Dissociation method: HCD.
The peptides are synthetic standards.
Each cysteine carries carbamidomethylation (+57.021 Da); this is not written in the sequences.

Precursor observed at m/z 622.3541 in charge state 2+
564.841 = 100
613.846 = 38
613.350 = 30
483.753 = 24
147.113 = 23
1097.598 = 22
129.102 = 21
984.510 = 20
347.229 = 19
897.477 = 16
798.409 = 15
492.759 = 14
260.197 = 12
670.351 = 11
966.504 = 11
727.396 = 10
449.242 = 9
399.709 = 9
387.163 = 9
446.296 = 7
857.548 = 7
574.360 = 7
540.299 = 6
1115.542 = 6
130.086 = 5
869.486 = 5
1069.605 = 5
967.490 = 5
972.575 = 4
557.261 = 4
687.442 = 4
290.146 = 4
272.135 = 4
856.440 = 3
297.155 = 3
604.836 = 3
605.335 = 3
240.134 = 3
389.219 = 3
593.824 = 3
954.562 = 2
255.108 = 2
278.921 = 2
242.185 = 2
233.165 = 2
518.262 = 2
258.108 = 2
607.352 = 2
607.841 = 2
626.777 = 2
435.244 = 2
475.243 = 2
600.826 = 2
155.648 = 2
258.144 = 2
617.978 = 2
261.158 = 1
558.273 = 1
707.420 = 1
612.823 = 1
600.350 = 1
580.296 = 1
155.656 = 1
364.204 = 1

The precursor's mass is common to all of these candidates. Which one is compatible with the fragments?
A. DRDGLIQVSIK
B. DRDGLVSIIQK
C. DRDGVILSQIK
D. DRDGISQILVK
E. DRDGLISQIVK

A, that is, DRDGLIQVSIK.

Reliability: very strong
Interpreted peaks:
y10++	564.841
p-NH3++	613.846
p-H2O++	613.350
b9-H2O++	483.753
y1	147.113
b10	1097.598
y1-H2O	129.102
b9	984.510
y3	347.229
b8	897.477
b7	798.409
b9++	492.759
y2	260.197
b6	670.351
b9-H2O	966.504
b8++	449.242
b7++	399.709
b3	387.163
y4	446.296
y8	857.548
y5	574.360
b10-H2O++	540.299
y1-NH3	130.086
a8	869.486
a10	1069.605
b9-NH3	967.490
y9	972.575
y6	687.442
b2	272.135
y9-H2O	954.562
b2-NH3	255.108
y2-H2O	242.185